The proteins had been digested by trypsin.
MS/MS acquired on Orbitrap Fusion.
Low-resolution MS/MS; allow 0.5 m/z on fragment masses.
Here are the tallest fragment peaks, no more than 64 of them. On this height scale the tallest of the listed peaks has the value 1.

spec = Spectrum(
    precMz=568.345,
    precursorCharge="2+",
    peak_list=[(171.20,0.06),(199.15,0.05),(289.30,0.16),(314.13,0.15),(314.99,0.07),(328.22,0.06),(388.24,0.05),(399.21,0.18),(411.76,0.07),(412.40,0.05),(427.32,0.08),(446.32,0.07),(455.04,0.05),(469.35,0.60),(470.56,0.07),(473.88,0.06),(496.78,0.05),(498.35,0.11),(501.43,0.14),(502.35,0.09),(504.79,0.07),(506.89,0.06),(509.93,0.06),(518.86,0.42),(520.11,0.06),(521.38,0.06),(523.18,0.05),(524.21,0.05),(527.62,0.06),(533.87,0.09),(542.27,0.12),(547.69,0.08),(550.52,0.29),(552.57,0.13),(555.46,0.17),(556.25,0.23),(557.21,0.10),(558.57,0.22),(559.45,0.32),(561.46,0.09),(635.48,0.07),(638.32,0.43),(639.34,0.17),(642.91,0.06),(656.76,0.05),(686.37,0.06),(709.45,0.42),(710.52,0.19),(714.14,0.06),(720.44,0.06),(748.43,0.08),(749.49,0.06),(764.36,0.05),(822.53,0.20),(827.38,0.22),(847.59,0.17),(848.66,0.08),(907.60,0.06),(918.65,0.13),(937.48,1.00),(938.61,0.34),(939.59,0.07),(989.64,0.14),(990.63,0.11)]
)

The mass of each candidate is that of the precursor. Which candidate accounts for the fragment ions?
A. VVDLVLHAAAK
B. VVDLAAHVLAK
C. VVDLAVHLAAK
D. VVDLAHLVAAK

Answer: D (VVDLAHLVAAK).

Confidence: 0.99
Labelled peaks:
a2 171.20
b2 199.15
y3 289.30
b3 314.13
y4 388.24
a4 399.21
y8^2+ 411.76
b4 427.32
y9^2+ 469.35
b5 498.35
y5 501.43
y10^2+ 518.86
precursor-H2O^2+ 559.45
b6 635.48
y6 638.32
y6 isotope 639.34
y7 709.45
y7 isotope 710.52
a7 720.44
b7 748.43
y8 822.53
b8 847.59
b8 isotope 848.66
b9 918.65
y9 937.48
y9 isotope 938.61
b10 989.64
b10 isotope 990.63